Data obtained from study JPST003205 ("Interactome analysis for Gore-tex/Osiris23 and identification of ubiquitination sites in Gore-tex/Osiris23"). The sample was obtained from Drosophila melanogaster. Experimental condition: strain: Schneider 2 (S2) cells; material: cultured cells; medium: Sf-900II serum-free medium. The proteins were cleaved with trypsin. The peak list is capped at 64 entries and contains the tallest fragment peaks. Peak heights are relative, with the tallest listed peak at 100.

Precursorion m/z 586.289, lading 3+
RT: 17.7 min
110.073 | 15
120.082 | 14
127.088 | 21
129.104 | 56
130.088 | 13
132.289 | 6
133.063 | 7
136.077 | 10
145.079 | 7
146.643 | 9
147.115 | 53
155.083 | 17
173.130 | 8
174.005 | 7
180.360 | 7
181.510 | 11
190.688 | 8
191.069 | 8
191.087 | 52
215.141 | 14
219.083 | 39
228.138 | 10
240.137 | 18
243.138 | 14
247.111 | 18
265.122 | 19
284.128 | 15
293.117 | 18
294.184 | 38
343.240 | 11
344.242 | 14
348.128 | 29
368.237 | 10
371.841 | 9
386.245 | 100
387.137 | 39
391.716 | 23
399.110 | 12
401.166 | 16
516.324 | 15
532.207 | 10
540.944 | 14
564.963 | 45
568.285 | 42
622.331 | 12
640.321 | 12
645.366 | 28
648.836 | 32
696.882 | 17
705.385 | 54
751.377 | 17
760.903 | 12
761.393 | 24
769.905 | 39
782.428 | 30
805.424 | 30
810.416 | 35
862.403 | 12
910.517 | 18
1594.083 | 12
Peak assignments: 110.07 = imm(H), 129.10 = y1-H2O, 130.09 = y1-NH3, 147.12 = y1, 155.08 = b2-CH4SO, 191.09 = a2, 219.08 = b2, 284.13 = b3-CH4SO, 348.13 = b3, 391.72 = y7^2, 516.32 = y5, 564.96 = p-CH4SO^3, 640.32 = y11-NH3^2, 645.37 = y6, 648.84 = y11^2, 705.39 = y12^2, 760.90 = y13-H2O^2, 761.39 = y13-NH3^2, 769.91 = y13^2, 782.43 = y7, 805.42 = y14^2, 910.52 = y8
Candidate: M[Oxidation]AELEEQKHEAANLK
Confidence in the match: high, 99%
Not ruled out: nothing close
Formula: C73H121N21O27S; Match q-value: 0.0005; Protein: Glycerol-3-phosphate dehydrogenase (Gpo1, Q7K569); Taxon: Drosophila melanogaster; Order not shown by the fragments: E5-Q7, A11-L14